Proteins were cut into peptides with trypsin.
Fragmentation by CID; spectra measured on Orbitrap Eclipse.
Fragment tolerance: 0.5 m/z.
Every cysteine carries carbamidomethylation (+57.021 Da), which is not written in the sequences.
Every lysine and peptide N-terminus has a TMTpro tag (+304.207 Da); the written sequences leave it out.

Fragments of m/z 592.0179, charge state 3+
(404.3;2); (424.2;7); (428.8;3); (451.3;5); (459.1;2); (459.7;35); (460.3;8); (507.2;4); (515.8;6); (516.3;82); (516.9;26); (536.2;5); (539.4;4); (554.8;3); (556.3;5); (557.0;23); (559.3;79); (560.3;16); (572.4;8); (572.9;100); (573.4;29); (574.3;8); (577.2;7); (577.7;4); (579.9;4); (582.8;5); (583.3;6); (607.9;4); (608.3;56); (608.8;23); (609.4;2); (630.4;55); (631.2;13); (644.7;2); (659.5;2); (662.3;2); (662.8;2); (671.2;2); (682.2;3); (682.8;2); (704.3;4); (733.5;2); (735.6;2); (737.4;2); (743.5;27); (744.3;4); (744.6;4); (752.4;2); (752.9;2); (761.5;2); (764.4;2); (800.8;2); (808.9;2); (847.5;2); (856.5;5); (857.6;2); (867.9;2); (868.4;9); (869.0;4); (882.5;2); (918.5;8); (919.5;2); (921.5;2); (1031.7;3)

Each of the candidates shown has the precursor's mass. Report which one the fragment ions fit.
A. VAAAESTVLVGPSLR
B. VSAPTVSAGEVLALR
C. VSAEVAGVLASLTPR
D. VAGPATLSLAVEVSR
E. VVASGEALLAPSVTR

VVASGEALLAPSVTR, option E.

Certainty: confident, 99%
Fragment matches: {"y5": 559.3, "y6": 630.4, "y7": 743.5, "y8": 856.5, "y8++": 428.8, "b1": 404.3, "b6": 847.5, "b7": 918.5, "b7++": 459.7, "b8": 1031.7, "b8++": 516.3, "b9++": 572.9, "b10++": 608.3, "y5 M+1": 560.3, "y6 M+1": 631.2, "y7 M+1": 744.3, "y8 M+1": 857.6, "b7 M+1": 919.5}